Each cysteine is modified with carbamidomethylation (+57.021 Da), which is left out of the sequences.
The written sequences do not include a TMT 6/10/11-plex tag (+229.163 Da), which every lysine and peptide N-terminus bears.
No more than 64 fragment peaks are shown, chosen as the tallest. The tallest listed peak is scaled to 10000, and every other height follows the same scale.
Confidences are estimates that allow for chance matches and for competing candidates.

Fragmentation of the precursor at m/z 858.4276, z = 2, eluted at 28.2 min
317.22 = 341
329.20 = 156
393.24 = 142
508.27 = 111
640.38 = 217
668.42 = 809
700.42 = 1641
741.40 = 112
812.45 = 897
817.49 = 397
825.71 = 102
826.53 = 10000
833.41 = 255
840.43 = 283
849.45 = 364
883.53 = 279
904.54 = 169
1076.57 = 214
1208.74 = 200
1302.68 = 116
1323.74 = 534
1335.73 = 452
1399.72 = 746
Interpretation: SPPETAAPVEDM(ox)AR, probability 0.99
Mods: oxidation on M12
Theoretical neutral mass: 1714.8399 Da
Bonds covered: 8 of 13
Precursor neutral mass: 1714.841 Da
Order taken from the database: P3-E4, P8-E10, M12-R14
Peak identities: b1 = 317.22, y3 = 393.24, y4 = 508.27, b4 = 640.38, y13²⁺ = 700.42, b5 = 741.40, b6 = 812.45, y7 = 833.41, parent-H2O²⁺ = 849.45, b7 = 883.53, y10 = 1076.57, b10 = 1208.74, y12 = 1302.68, b11 = 1323.74, y13 = 1399.72

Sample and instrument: Material from Homo sapiens was analysed. Recorded for this sample: run type: fraction series; strain: Jurkat; material: cells; health: T-cell acute lymphoblastic leukemia cell line; time: 4 hours; tmt channels: vehicle (DMSO) x3, ALV1 1 µM, ALV2 1 µM; fraction: 16. Cleaved with trypsin. How were the spectra acquired? On Orbitrap Fusion Lumos, using CID. The fragment scans are low resolution (about ±0.5 m/z).